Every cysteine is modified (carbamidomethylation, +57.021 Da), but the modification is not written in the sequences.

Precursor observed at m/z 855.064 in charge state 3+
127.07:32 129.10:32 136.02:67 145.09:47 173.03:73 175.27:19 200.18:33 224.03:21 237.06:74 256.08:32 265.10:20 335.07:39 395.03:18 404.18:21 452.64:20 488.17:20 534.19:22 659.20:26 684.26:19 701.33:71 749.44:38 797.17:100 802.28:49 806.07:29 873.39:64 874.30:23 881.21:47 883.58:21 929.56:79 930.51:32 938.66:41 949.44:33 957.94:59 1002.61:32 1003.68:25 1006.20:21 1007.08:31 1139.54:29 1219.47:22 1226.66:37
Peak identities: -
Candidate sequences: no peptide assigned

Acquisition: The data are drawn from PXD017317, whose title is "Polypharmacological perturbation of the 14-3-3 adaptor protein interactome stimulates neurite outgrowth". Source organism: Rattus norvegicus. The sample: material: cortical neuron lysate; time: 7 days in vitro; extract: GST-14-3-3 epsilon pull-down. Enzymatic digestion was performed using trypsin. Data acquired on Orbitrap Fusion. Fragment tolerance: 0.5 m/z.